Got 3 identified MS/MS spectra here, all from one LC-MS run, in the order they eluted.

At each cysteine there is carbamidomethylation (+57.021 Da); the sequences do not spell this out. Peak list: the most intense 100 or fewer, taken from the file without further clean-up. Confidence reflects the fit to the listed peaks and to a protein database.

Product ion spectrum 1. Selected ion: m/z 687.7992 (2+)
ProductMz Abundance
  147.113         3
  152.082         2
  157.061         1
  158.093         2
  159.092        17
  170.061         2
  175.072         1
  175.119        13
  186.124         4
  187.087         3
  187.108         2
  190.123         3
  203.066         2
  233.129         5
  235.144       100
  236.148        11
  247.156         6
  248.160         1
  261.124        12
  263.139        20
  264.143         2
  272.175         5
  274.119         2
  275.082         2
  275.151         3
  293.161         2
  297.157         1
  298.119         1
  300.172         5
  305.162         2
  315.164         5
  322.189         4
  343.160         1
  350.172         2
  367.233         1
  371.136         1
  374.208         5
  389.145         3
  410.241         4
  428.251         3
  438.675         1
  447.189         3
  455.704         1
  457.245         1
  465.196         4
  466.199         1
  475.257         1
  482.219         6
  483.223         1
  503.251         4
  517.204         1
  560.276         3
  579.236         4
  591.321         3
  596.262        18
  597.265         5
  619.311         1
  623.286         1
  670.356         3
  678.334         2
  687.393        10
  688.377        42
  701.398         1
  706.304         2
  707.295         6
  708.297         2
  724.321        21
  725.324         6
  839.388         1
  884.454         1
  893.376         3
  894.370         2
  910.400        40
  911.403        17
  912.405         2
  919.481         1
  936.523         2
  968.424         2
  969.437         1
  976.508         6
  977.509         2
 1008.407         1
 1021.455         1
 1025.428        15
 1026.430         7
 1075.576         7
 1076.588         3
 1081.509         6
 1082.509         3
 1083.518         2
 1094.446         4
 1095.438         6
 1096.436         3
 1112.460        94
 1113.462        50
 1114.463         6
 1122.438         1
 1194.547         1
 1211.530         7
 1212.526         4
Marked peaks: [(235.144, "a2"), (1112.460, "y8"), (1113.462, "y8 13C"), (910.400, "y6"), (724.321, "y5"), (263.139, "b2"), (596.262, "y4"), (911.403, "y6 13C"), (159.092, "imm W"), (1025.428, "y7"), (175.119, "y1"), (236.148, "a2 13C"), (1026.430, "y7 13C"), (1211.530, "y9"), (725.324, "y5 13C"), (1114.463, "y8 13C2"), (707.295, "y5-NH3"), (1095.438, "y8-NH3"), (482.219, "y3"), (597.265, "y4 13C"), (465.196, "b4"), (579.236, "y4-NH3"), (322.189, "y2"), (1212.526, "y9 13C"), (1094.446, "y8-H2O"), (893.376, "b7"), (389.145, "SDW internal"), (1096.436, "y8-NH3 13C"), (447.189, "b4-H2O"), (350.172, "b3"), (264.143, "b2 13C"), (187.108, "VS internal"), (912.405, "y6 13C2"), (708.297, "y5-NH3 13C"), (203.066, "SD internal"), (158.093, "y1-NH3"), (275.082, "NC internal"), (305.162, "y2-NH3"), (371.136, "SDW-H2O internal"), (517.204, "SDWQ internal"), (1008.407, "y7-NH3"), (455.704, "y6++"), (175.072, "SD-CO internal"), (483.223, "y3 13C"), (466.199, "b4 13C")]
Shortlist:
1. YVSDWQNCFR	firm

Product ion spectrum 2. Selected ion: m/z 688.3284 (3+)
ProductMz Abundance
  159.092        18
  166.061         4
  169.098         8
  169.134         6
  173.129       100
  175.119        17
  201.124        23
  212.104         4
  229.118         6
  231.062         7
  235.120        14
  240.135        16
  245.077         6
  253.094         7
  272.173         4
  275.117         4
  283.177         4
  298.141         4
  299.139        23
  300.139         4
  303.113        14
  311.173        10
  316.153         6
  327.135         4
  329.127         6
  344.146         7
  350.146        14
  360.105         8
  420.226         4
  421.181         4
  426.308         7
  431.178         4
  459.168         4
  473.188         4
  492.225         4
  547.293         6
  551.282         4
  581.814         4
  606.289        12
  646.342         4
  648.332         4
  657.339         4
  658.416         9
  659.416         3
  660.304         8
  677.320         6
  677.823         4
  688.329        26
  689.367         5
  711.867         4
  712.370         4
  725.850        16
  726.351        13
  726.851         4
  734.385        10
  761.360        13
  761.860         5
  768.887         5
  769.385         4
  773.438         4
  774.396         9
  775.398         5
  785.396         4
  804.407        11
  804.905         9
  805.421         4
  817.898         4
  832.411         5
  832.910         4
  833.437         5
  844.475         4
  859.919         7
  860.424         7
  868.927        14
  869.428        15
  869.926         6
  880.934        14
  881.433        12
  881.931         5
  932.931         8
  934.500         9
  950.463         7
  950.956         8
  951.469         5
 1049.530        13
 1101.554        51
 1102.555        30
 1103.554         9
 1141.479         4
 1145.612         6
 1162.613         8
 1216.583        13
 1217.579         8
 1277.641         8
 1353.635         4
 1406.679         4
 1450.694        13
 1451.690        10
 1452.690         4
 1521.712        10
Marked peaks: [(1101.554, "y9"), (1102.555, "y9 13C"), (688.329, "parent+++"), (159.092, "imm W"), (175.119, "y1"), (725.850, "y12++"), (240.135, "PAA internal"), (303.113, "b3"), (880.934, "y16++"), (350.146, "PHD internal"), (1450.694, "y12"), (1216.583, "y10"), (761.360, "y13++"), (726.351, "y12++ 13C"), (881.433, "y16++ 13C"), (1451.690, "y12 13C"), (311.173, "PAAA internal"), (1521.712, "y13"), (658.416, "y5"), (1103.554, "y9 13C2"), (1217.579, "y10 13C"), (677.320, "y11++"), (329.127, "ACP internal"), (881.931, "y16++ 13C2"), (832.411, "y15++"), (761.860, "y13++ 13C"), (726.851, "y12++ 13C2"), (677.823, "y11++ 13C"), (773.438, "y6"), (421.181, "APHD internal"), (551.282, "y9++"), (844.475, "y7"), (1353.635, "y11"), (1452.690, "y12 13C2"), (832.910, "y15++ 13C"), (275.117, "a3"), (659.416, "y5 13C")]
Shortlist:
1. AACPAAAPHDPCADLAWLR	good

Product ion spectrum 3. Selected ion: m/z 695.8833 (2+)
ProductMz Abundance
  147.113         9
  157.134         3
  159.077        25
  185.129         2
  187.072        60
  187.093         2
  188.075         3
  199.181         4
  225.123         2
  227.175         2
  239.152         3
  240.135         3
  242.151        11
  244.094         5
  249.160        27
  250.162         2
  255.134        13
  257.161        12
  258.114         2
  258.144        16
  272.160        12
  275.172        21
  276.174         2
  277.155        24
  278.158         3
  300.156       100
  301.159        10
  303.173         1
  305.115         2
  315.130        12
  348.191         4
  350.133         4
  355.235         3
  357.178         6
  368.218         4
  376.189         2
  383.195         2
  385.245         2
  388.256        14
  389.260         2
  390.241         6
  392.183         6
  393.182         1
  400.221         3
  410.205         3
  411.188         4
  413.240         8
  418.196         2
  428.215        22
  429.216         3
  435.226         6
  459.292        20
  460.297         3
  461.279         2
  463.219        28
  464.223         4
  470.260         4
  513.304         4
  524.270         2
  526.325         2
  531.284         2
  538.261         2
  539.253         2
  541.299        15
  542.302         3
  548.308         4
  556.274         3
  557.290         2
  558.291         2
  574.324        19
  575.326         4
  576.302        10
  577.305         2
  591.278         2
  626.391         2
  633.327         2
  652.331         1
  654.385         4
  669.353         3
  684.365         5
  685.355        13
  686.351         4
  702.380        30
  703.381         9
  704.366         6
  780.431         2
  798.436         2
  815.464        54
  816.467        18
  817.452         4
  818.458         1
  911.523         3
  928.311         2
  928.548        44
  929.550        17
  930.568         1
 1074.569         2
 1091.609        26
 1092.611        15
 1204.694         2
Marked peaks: [(300.156, "b3"), (187.072, "b2"), (815.464, "y7"), (928.548, "y8"), (702.380, "y6"), (463.219, "b4"), (249.160, "LY-CO internal"), (1091.609, "y9"), (159.077, "a2"), (277.155, "LY internal"), (428.215, "IQDA internal"), (275.172, "y2"), (459.292, "y4"), (574.324, "y5"), (816.467, "y7 13C"), (929.550, "y8 13C"), (258.144, "y2-NH3"), (1092.611, "y9 13C"), (388.256, "y3"), (685.355, "y6-NH3"), (315.130, "QDA internal"), (257.161, "y2-H2O"), (272.160, "a3"), (242.151, "IQ internal"), (576.302, "b5"), (301.159, "b3 13C"), (147.113, "y1"), (703.381, "y6 13C"), (435.226, "a4"), (357.178, "IQD internal"), (390.241, "LYL internal"), (244.094, "QD internal"), (684.365, "y6-H2O"), (464.223, "b4 13C"), (199.181, "LI-CO internal"), (348.191, "ALY internal"), (817.452, "b7"), (548.308, "a5"), (470.260, "LIQD internal"), (575.326, "y5 13C"), (429.216, "IQDA internal 13C"), (355.235, "LIQ internal"), (188.075, "b2 13C"), (278.158, "LY internal 13C"), (911.523, "y8-NH3"), (460.297, "y4 13C"), (157.134, "AL-CO internal"), (577.305, "b5 13C"), (185.129, "AL internal"), (250.162, "LY-CO internal 13C"), (798.436, "y7-NH3"), (557.290, "y5-NH3"), (461.279, "ALYL internal"), (389.260, "y3 13C"), (276.174, "y2 13C"), (1204.694, "y10"), (227.175, "LI internal"), (818.458, "b7 13C")]
Shortlist:
1. DALYLIQDAIQK	firm

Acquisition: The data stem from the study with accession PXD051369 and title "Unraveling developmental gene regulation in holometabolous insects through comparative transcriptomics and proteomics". The sample material stems from Bombyx mori. Conditions of this sample: material: whole animal; time: egg, freshly laid (white); stage: egg. Cleaved with trypsin. Data were collected with HCD fragmentation on Orbitrap Exploris 480.